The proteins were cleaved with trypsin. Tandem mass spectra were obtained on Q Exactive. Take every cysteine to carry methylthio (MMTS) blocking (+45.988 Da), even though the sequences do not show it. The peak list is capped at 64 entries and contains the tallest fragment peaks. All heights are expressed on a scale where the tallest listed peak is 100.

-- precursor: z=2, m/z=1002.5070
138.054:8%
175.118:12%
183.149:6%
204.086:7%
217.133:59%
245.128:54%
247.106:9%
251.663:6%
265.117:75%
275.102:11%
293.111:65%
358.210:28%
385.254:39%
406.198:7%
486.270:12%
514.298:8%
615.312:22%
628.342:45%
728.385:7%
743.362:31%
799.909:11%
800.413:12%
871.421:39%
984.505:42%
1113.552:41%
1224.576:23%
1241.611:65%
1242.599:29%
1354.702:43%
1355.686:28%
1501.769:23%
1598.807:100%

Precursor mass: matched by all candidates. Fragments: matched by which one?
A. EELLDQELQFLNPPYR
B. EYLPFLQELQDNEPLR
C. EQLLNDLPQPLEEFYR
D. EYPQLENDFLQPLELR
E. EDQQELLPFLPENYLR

Answer: B

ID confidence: near certain
What each peak is:
- 175.12: y1
- 217.13: internal-PF-CO
- 245.13: internal-PF
- 265.12: a2
- 275.10: b2-H2O
- 293.11: b2
- 358.21: internal-LPF
- 385.25: y3
- 406.20: b3
- 486.27: internal-PFLQ
- 514.30: y4
- 615.31: internal-PFLQE
- 628.34: y5
- 743.36: y6
- 799.91: y13^2
- 800.41: y13^2 13C
- 871.42: y7
- 984.51: y8
- 1113.55: y9
- 1224.58: y10-NH3
- 1241.61: y10
- 1354.70: y11
- 1501.77: y12
- 1598.81: y13